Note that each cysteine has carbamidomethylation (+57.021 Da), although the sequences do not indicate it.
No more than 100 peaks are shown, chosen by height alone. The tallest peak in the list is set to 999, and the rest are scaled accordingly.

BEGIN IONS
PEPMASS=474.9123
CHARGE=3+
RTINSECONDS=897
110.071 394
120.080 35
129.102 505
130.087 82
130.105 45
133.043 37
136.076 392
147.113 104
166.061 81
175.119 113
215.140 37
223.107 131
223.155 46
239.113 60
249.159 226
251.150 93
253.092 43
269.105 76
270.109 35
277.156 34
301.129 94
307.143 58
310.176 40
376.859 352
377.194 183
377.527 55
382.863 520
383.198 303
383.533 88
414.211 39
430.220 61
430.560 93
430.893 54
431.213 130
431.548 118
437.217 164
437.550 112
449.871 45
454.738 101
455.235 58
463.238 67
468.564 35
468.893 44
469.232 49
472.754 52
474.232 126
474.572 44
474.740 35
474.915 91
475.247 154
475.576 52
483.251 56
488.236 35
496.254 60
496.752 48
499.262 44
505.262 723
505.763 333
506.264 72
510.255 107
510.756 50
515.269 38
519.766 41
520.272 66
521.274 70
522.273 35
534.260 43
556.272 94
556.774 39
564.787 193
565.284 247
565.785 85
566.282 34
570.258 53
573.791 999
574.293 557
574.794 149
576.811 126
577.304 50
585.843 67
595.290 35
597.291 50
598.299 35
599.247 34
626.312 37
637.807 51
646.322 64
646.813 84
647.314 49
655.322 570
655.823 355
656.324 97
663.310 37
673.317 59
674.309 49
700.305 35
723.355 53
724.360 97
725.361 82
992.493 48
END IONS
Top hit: IYHTNYVRNSR (prob. 99%)
Modified residues: none
Elemental formula: C62H95N21O18
Precursor mass error: -0.9 ppm
Bonds covered: 5 of 10
Assignments:
y9++	573.791
y8++	505.262
y10++	655.322
y9++ isotope	574.293
y9+++	382.863
imm. H	110.071
imm. Y	136.076
y10++ isotope	655.823
y8++ isotope	505.763
y9+++ isotope	383.198
y9-NH3++	565.284
a2+	249.159
y9-H2O++	564.787
b7-H2O++	437.217
prec+++ isotope	475.247
y9++ 2nd isotope	574.794
y1+	175.119
y7++	454.738
y10++ 2nd isotope	656.324
internal YH	301.129
prec+++	474.915
y9+++ 2nd isotope	383.533
y9-NH3++ isotope	565.785
y10-NH3++	646.813
y8++ 2nd isotope	506.264
y10-H2O++	646.322
y8-H2O++	496.254
internal HT	239.113
y7++ isotope	455.235
y10-NH3++ isotope	647.314
y8-H2O++ isotope	496.752
y8-NH3+	992.493
b3+	414.211
y9-NH3++ 2nd isotope	566.282
b2+	277.156

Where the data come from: Which fragmentation method? HCD. The sample consists of synthetic peptides.